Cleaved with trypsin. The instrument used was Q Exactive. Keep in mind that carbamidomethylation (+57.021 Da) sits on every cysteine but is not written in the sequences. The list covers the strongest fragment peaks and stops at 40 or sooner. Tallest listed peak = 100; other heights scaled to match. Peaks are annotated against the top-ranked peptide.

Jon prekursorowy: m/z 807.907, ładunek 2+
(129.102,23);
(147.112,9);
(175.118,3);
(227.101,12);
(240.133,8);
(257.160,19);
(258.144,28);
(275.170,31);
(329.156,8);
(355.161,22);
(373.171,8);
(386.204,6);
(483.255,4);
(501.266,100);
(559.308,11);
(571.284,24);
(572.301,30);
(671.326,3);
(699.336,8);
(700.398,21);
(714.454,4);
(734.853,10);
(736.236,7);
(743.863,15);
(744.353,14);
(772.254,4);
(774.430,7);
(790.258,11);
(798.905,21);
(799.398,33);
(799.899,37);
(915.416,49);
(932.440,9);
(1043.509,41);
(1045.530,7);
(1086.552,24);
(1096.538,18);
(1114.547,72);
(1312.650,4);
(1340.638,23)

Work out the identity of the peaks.
129.102 y1-H2O
147.112 y1
227.101 PE internal
257.160 y2-H2O
258.144 y2-NH3
275.170 y2
329.156 b3
355.161 PEQ internal
386.204 y3-H2O
483.255 y4-H2O
501.266 y4
571.284 b5
572.301 y5
699.336 b6
700.398 y6
734.853 b13++
798.905 prec-H2O++
799.398 prec-NH3++
799.899 prec-NH3++ M+1
915.416 b8
1043.509 b9
1086.552 a10
1096.538 b10-H2O
1114.547 b10
1312.650 a12
1340.638 b12

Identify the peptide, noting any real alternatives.
GRDLEQTDKAPEQK (confidence 99%)

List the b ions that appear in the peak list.
b3, b5, b6, b8, b9, b10, b12 and b13.

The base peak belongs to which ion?
That's y4 at m/z 501.266, in other words the last 4 residues (PEQK), charge 1+.

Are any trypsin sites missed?
2, namely after R2 and K9.